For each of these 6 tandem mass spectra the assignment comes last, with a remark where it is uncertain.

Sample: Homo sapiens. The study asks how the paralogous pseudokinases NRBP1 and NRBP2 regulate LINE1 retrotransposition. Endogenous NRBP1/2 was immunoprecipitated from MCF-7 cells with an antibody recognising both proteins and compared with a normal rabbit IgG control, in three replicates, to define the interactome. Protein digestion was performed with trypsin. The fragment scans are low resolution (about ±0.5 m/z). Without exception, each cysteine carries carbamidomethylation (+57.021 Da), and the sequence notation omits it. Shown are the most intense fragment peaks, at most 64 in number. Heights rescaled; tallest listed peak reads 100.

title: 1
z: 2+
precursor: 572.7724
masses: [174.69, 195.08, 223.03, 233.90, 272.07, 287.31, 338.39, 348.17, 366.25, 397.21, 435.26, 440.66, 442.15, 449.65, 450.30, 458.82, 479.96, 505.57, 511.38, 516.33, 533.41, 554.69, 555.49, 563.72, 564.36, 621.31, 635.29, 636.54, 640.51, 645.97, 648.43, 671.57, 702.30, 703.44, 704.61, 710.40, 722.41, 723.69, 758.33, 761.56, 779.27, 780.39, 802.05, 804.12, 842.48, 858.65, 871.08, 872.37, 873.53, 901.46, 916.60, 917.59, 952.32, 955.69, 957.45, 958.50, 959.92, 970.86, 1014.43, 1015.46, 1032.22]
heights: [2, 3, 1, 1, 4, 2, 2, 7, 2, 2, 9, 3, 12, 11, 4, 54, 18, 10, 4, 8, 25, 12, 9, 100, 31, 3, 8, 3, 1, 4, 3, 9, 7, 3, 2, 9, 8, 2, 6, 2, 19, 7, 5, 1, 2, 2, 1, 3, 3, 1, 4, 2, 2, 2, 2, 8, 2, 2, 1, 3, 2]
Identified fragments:
- 348.17: b3-H2O
- 435.26: y3
- 458.82: y8++
- 516.33: y9++
- 563.72: precursor-H2O++
- 635.29: y5
- 710.40: b7
- 722.41: y6
- 779.27: y7
- 780.39: y7 isotope
- 916.60: y8
- 917.59: y8 isotope
- 952.32: b9-H2O
Ranked matches:
  LDHGSGE[Methyl]PYR - 0.70
  other - 0.30

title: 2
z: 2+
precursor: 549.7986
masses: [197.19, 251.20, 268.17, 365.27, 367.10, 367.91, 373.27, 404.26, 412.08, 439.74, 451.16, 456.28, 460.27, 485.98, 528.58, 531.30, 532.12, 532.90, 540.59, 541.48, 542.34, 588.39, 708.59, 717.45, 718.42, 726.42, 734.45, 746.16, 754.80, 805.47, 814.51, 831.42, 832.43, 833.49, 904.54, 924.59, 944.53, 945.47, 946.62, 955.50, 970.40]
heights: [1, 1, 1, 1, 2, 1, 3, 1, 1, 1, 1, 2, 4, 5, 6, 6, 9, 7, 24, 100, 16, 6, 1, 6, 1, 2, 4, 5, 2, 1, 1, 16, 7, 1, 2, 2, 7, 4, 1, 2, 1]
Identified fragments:
- 373.27: y3
- 460.27: y4
- 540.59: precursor-H2O++
- 588.39: y5
- 717.45: y6
- 718.42: y6 isotope
- 726.42: b6
- 831.42: y7
- 832.43: y7 isotope
- 944.53: y8
- 945.47: y8 isotope
Ranked matches:
  [Delta:H(2)C(2)]-KLNEQSPTR - 0.80
  other - 0.20

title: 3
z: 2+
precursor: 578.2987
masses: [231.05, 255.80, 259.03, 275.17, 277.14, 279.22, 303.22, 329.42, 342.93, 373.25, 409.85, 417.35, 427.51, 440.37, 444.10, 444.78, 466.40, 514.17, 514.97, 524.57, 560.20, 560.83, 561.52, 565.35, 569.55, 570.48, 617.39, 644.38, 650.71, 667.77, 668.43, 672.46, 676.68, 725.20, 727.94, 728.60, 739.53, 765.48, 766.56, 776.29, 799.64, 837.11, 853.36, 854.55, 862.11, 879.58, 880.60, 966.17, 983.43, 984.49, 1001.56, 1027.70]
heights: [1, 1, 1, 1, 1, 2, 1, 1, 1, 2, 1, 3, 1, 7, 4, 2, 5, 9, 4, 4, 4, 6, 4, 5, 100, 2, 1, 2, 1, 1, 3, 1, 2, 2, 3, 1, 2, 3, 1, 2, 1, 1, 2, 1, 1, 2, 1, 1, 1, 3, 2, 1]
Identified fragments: no assignments
Ranked matches: not identified

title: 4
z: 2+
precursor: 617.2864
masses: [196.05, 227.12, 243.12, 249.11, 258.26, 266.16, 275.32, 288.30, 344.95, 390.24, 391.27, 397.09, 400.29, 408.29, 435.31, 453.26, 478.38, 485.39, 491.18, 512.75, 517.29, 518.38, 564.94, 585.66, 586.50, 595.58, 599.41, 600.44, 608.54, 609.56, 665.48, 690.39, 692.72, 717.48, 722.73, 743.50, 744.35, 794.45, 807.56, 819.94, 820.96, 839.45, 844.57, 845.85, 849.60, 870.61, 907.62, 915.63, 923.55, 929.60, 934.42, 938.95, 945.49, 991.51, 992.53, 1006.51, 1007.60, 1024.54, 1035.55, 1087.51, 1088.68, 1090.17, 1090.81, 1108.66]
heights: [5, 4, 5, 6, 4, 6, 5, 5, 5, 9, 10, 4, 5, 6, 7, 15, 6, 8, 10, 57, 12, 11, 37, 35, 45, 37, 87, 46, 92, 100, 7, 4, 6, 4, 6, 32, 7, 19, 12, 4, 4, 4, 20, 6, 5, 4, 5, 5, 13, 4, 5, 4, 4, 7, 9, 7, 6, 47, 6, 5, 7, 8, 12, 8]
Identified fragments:
- 243.12: b2
- 258.26: y2-NH3
- 275.32: y2
- 390.24: b3
- 491.18: b4
- 517.29: y4
- 608.54: precursor-H2O++
- 717.48: b6
- 743.50: y6
- 744.35: y6 isotope
- 844.57: y7
- 991.51: y8
- 1087.51: b9
Ranked matches:
  [Delta:H(2)C(2)]-SEM[Oxidation]TPEELQK - 0.80
  other - 0.20

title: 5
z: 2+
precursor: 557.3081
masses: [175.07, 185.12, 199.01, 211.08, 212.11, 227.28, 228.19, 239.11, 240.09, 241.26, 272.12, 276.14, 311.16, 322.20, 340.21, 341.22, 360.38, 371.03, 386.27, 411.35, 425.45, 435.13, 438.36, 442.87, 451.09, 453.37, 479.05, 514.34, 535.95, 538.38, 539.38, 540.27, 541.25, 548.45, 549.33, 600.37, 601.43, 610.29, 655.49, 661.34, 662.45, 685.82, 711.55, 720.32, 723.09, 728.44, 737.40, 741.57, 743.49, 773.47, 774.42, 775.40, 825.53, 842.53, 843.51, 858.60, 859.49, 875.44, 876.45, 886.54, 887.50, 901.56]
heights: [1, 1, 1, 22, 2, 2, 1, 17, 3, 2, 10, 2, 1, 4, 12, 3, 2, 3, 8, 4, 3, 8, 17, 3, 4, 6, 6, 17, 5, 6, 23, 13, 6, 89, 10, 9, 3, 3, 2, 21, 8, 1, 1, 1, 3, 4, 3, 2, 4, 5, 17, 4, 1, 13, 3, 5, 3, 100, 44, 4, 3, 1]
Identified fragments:
- 211.08: a2
- 239.11: b2
- 272.12: y2
- 322.20: b3-H2O
- 340.21: b3
- 386.27: y3
- 438.36: y7++
- 453.37: b4
- 514.34: y4
- 548.45: precursor-H2O++
- 600.37: b5
- 601.43: b5 isotope
- 661.34: y5
- 662.45: y5 isotope
- 728.44: b6
- 774.42: y6
- 775.40: y6 isotope
- 842.53: b7
- 843.51: b7 isotope
- 875.44: y7
- 876.45: y7 isotope
Ranked matches:
  [Delta:H(2)C(2)]-VITIM[Oxidation]QNPR - 0.80
  other - 0.20

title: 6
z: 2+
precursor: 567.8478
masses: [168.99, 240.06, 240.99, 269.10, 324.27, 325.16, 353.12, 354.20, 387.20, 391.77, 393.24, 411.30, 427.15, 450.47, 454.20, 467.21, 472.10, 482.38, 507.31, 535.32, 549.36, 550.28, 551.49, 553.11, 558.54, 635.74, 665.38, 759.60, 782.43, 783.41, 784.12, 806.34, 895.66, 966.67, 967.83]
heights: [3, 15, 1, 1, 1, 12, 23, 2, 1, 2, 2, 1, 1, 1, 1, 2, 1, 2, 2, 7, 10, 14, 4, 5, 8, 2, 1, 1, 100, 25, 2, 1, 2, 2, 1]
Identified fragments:
- 168.99: b2
- 240.06: b3
- 325.16: a4
- 353.12: b4
- 354.20: b4 isotope
- 782.43: y7
- 783.41: y7 isotope
Ranked matches:
  [Delta:H(2)C(2)]-AAAIPPIQVTK - 0.40
  other - 0.60